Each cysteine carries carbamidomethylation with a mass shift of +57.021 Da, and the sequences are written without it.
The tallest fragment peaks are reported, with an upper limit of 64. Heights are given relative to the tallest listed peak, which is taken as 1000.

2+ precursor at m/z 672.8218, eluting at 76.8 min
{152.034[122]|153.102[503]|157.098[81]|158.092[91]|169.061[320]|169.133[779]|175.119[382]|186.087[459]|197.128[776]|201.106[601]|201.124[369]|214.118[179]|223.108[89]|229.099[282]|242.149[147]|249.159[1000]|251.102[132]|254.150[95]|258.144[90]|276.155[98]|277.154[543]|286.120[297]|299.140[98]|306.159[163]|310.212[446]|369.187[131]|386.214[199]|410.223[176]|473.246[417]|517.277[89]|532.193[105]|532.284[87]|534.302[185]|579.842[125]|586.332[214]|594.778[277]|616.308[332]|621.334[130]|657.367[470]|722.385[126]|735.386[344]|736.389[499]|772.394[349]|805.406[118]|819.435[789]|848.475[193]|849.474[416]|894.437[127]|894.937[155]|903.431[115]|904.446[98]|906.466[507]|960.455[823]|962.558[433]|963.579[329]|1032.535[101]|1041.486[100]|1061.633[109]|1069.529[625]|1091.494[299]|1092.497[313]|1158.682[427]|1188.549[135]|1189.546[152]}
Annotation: 960.455 [y9], 657.367 [y6], 473.246 [y4], 175.119 [y1], 772.394 [y7], 1092.497 [y10+i], 1091.494 [y10], 286.120 [int(PMG)], 594.778 [y11(2+)], 586.332 [y5], 386.214 [y3], 1189.546 [y11+i], 1188.549 [y11], 369.187 [y3-17], 903.431 [y8], 532.193 [int(PMGMD)], 254.150 [b3], 158.092 [y1-17], 157.098 [b2]
Assignment: GVPMGMDAISPNR 0.99
Chemical formula: C55H93N17O18S2
Precursor mass error: -2.6 ppm
Intensity explained: 26%
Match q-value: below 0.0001
Measured neutral mass: 1343.629 Da
Residues the ladder does not order: G1-V2, P11-N12
Probable second peptide in the scan: LYYSPTSPYVR/2 at m/z 673.34, with 277.154 [b2], 534.302 [y4], 621.334 [y5], 722.385 [y6], 819.435 [y7], 906.466 [y8], 1069.529 [y9]

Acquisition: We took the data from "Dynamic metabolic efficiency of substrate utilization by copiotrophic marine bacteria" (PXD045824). The study's record names Alteromonas macleodii and Ruegeria pomeroyi DSS-3. Protease: trypsin. Acquired on Orbitrap Fusion.